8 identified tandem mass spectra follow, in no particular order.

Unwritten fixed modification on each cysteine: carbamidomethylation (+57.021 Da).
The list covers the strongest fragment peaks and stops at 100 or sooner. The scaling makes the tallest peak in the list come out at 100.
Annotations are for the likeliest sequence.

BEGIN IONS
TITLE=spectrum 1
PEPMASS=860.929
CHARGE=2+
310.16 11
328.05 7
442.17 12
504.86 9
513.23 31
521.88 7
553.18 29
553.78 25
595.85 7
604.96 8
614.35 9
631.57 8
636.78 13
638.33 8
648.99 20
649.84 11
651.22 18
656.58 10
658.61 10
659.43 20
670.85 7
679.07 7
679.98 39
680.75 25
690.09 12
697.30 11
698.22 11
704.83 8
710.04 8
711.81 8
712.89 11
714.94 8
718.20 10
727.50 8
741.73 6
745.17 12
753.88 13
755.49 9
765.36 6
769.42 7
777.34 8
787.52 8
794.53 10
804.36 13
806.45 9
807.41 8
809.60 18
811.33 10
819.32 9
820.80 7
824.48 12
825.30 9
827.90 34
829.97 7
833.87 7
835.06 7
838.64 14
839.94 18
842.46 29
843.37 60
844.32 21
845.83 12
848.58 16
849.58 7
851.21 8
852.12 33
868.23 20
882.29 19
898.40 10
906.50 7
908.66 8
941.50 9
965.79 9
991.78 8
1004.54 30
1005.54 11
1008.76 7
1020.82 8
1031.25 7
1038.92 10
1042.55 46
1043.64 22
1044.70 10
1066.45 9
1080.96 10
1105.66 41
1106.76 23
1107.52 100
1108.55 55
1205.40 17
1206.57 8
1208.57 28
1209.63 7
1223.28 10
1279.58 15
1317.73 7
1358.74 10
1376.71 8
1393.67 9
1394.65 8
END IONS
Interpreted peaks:
310.16 → b3-H2O
328.05 → b3
442.17 → b4
513.23 → b5
604.96 → y10(2+)
614.35 → b6
697.30 → y12(2+)
753.88 → y13(2+)
804.36 → y14(2+)
811.33 → y6
852.12 → prec-H2O(2+)
882.29 → y7
1107.52 → y9
1108.55 → y9 13C
1208.57 → y10
1209.63 → y10 13C
1279.58 → y11
1393.67 → y12
1394.65 → y12 13C
Peptide call: [Acetyl]-ATINATPQATEDYKR
Estimated probability: 0.99

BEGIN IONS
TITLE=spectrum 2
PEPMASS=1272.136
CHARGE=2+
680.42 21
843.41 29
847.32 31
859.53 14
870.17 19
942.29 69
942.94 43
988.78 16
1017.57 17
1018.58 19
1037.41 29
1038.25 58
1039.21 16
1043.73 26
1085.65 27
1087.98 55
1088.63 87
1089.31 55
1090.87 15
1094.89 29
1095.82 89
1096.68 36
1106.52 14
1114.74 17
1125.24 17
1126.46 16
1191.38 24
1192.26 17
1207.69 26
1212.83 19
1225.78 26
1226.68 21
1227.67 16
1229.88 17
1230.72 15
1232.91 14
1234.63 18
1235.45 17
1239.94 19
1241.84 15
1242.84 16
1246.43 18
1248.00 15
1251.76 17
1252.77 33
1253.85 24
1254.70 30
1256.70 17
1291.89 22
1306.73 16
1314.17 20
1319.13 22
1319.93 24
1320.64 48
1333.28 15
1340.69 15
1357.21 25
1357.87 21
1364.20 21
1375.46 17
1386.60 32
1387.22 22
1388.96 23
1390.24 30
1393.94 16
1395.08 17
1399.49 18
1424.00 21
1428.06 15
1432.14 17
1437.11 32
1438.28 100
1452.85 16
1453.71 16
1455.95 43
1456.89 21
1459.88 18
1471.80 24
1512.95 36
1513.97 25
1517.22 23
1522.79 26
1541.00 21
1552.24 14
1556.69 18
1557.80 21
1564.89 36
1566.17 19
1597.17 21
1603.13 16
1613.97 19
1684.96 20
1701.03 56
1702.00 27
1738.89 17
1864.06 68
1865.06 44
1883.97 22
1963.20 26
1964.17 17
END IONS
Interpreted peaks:
680.42 → b6
859.53 → y8
1088.63 → b10
1089.31 → y20(2+)
1251.76 → y12-H2O
1252.77 → y12-NH3
1253.85 → y12-NH3 13C
1256.70 → b11-H2O
1455.95 → y13
1456.89 → y13 13C
1512.95 → y14
1513.97 → y14 13C
1613.97 → y15
1684.96 → b15
1701.03 → y16
1702.00 → y16 13C
1864.06 → y17
1865.06 → y17 13C
1963.20 → y18
1964.17 → y18 13C
Peptide call: HDNTLVYSTGWPNAQLQATTIGR
Estimated probability: 0.90

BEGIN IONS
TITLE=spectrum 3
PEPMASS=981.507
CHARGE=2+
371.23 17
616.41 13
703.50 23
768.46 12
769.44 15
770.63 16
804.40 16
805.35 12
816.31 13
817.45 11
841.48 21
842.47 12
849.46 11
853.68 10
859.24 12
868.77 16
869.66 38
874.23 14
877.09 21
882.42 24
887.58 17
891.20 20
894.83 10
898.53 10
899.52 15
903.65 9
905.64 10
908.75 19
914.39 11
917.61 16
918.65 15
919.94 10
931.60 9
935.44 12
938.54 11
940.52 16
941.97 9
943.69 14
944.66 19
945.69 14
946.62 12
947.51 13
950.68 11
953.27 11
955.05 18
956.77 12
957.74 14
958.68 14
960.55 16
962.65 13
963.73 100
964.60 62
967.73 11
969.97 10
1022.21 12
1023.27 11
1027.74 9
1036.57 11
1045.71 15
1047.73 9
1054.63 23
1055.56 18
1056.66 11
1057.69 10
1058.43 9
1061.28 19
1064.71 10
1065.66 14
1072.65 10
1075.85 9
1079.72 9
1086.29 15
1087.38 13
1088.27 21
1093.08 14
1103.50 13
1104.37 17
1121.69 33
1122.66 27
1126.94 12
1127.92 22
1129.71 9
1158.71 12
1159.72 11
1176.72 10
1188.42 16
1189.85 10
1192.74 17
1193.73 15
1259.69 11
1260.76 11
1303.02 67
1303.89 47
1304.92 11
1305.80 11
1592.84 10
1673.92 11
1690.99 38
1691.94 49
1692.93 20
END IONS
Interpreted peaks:
371.23 → y3
616.41 → y5
703.50 → y6
770.63 → b8
804.40 → y7
841.48 → b9
842.47 → b9 13C
898.53 → b10
917.61 → y8
1045.71 → b11
1064.71 → y9
1121.69 → y10
1122.66 → y10 13C
1158.71 → b12
1159.72 → b12 13C
1192.74 → y11
1193.73 → y11 13C
1259.69 → b13
1305.80 → y12
1673.92 → b17-NH3
1690.99 → b17
1691.94 → b17 13C
Peptide call: DTAQLGALAGFLTSNMVPR
Estimated probability: 0.99

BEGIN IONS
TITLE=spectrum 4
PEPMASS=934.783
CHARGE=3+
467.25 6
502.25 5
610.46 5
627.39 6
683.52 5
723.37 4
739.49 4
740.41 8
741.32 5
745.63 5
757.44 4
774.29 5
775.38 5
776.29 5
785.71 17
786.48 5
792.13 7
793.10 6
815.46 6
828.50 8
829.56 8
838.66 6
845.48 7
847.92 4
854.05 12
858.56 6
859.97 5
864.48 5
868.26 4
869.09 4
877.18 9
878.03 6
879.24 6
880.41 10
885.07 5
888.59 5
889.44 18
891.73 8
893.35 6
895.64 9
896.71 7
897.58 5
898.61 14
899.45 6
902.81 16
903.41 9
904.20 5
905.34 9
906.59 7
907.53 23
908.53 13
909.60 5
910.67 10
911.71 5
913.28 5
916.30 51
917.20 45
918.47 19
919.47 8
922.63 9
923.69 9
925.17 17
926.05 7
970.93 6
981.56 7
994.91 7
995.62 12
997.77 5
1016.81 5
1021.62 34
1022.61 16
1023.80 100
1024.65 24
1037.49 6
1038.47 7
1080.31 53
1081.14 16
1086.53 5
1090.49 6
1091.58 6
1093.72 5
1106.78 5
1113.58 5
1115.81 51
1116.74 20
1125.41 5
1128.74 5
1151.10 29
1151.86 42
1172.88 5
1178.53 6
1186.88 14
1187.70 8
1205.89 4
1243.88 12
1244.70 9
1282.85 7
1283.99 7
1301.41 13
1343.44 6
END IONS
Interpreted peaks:
502.25 → b5
740.41 → b8-NH3
741.32 → b8-NH3 13C
757.44 → b8
898.61 → b18-H2O(2+)
902.81 → y16(2+)
907.53 → b18(2+)
918.47 → y8
919.47 → y8 13C
1023.80 → y19(2+)
1080.31 → y20(2+)
1090.49 → y10
1113.58 → b12
1115.81 → y21(2+)
1151.10 → y22(2+)
1186.88 → y23(2+)
1243.88 → y24(2+)
1301.41 → y25(2+)
Peptide call: SNDNAAALGLADTVHFDTAPIGDYTPR
Estimated probability: 0.99

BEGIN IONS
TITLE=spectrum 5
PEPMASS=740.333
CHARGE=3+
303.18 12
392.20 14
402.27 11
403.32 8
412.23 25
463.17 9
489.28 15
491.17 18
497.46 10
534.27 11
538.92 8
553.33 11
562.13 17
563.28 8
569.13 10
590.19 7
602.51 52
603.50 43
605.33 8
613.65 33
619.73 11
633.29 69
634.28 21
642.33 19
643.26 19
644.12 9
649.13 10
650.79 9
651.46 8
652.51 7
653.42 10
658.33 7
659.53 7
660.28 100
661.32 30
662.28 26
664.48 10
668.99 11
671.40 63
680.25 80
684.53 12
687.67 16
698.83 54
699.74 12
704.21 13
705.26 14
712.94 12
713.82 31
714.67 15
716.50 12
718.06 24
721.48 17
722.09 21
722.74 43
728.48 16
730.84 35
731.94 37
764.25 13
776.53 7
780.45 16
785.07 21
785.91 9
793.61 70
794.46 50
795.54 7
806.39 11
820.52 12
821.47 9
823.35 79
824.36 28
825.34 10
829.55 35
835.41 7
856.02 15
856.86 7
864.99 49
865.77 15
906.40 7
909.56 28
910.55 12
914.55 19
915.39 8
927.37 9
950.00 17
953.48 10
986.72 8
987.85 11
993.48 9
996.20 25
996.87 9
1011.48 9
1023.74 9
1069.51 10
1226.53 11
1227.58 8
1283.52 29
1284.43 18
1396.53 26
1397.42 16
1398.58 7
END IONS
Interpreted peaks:
303.18 → y2
392.20 → b3
402.27 → y3
412.23 → y7(2+)
489.28 → y4
491.17 → b4
497.46 → y9(2+)
534.27 → a5
562.13 → b5 or y10(2+)
590.19 → y11(2+)
613.65 → b11(2+)
633.29 → b6
634.28 → b6 13C
642.33 → b12(2+) or y6-H2O
643.26 → y6-NH3
644.12 → y6-NH3 13C
660.28 → y6
661.32 → y6 13C
698.83 → b13(2+)
713.82 → y13(2+)
780.45 → b14(2+)
793.61 → y14(2+)
806.39 → y7-NH3
823.35 → y7
824.36 → y7 13C
829.55 → y15(2+)
864.99 → y16(2+)
909.56 → b17(2+)
914.55 → y17(2+)
950.00 → b18-H2O(2+)
953.48 → b8
993.48 → y9
996.20 → y18(2+)
1226.53 → b11
1227.58 → b11 13C
1283.52 → b12
1284.43 → b12 13C
1396.53 → b13
1397.42 → b13 13C
Peptide call: VEYVAACCSGEGLYGNSVQR
Estimated probability: 0.99

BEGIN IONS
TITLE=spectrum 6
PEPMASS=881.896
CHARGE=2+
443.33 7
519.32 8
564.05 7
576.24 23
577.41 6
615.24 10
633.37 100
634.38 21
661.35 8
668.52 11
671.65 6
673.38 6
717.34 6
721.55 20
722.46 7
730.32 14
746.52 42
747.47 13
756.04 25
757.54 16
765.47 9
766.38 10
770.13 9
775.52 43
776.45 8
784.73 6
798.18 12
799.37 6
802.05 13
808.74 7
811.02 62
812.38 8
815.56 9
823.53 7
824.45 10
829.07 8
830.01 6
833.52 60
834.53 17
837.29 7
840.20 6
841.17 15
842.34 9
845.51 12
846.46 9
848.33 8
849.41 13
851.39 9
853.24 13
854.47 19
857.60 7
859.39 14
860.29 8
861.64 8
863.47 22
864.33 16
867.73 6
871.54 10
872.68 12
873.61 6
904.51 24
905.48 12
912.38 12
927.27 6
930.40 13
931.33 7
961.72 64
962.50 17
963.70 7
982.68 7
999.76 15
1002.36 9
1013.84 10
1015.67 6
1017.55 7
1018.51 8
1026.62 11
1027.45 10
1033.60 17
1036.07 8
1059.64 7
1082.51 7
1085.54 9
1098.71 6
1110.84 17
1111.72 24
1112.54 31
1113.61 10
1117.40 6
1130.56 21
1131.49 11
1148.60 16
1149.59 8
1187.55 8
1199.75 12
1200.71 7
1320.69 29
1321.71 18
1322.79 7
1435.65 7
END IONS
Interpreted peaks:
443.33 → b6
519.32 → y5
576.24 → y6
577.41 → y6 13C
615.24 → b8
633.37 → y7
634.38 → y7 13C
730.32 → b9
746.52 → y8
747.47 → y8 13C
775.52 → y17(2+)
811.02 → y18(2+)
833.52 → y9
834.53 → y9 13C
859.39 → b10
860.29 → b10 13C
904.51 → y10
905.48 → y10 13C
912.38 → b11-H2O
930.40 → b11
931.33 → b11 13C
1015.67 → y11-H2O
1017.55 → b12
1033.60 → y11
1112.54 → b13-H2O
1113.61 → b13-H2O 13C
1130.56 → b13
1131.49 → b13 13C
1148.60 → y12
1149.59 → y12 13C
1187.55 → b14
1320.69 → y14
1321.71 → y14 13C
1435.65 → y15
Peptide call: AAAGGDGDDEASLGGGSLSR
Estimated probability: 0.99

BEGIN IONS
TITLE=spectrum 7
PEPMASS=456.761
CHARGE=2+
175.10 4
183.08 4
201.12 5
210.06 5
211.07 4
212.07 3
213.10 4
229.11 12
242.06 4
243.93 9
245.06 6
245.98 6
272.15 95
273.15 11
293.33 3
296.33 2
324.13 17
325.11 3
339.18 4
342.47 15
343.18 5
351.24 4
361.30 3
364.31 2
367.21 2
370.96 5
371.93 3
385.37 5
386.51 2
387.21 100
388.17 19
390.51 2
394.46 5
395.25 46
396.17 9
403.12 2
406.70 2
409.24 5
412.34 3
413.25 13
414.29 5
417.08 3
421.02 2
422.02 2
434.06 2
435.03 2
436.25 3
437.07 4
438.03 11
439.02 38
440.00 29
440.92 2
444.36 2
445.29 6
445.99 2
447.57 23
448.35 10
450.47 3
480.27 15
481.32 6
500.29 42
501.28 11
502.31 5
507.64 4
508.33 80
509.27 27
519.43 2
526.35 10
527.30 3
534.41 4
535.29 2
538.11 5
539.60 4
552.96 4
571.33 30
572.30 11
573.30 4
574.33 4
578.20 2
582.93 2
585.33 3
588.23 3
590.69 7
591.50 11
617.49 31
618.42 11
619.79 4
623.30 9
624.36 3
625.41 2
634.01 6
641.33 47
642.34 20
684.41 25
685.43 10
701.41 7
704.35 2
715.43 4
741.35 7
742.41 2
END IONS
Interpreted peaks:
175.10 → y1
201.12 → a2
229.11 → b2
272.15 → y2
324.13 → b3-H2O
387.21 → y3
388.17 → y3 13C
395.25 → b4-H2O
396.17 → b4-H2O 13C
413.25 → b4
414.29 → b4 13C
500.29 → y4
501.28 → y4 13C
508.33 → b5-H2O
509.27 → b5-H2O 13C
526.35 → b5
527.30 → b5 13C
571.33 → y5
572.30 → y5 13C
623.30 → b6-H2O
624.36 → b6-H2O 13C
641.33 → b6
642.34 → b6 13C
684.41 → y6
685.43 → y6 13C
Peptide call: EVLAIDPR
Estimated probability: 0.99

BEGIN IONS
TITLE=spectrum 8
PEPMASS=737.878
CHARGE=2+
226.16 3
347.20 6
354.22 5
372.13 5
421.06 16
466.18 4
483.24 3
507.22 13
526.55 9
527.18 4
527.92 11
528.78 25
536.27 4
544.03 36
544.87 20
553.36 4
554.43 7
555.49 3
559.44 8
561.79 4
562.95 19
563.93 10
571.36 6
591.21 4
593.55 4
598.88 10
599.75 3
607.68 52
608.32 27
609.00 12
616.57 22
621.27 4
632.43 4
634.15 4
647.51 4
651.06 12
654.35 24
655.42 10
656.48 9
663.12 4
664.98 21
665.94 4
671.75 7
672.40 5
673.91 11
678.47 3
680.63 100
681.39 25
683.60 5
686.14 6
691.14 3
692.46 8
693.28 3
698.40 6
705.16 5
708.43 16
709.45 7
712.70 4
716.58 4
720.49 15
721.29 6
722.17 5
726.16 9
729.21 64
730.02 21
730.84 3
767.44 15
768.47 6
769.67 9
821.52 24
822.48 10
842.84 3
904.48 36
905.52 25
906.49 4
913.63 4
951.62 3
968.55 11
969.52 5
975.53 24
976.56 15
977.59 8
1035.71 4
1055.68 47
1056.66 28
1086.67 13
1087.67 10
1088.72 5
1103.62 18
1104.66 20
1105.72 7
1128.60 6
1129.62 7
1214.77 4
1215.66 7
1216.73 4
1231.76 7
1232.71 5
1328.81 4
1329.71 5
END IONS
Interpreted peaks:
226.16 → b2-H2O
347.20 → y3
354.22 → b3-H2O
372.13 → b3
483.24 → b4-NH3
507.22 → y4
553.36 → b5-H2O
554.43 → b5-NH3
555.49 → b5-NH3 13C
571.36 → b5
608.32 → b10(2+)
616.57 → y10(2+)
654.35 → y5
655.42 → y5 13C
664.98 → b11(2+)
680.63 → y11(2+)
708.43 → b6
709.45 → b6 13C
729.21 → prec-H2O(2+)
767.44 → y6
768.47 → y6 13C
821.52 → b7
822.48 → b7 13C
904.48 → y7
905.52 → y7 13C
968.55 → b8
969.52 → b8 13C
975.53 → y8
976.56 → y8 13C
1103.62 → y9
1128.60 → b9
1215.66 → b10
1216.73 → b10 13C
1231.76 → y10
1232.71 → y10 13C
1328.81 → b11
Peptide call: DKQQAHLFCSLK
Estimated probability: 0.99

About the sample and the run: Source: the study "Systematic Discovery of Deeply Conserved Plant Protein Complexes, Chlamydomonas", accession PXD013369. The sample is from Chlamydomonas reinhardtii. The proteins underwent trypsin digestion. Low-resolution MS/MS; allow 0.5 m/z on fragment masses.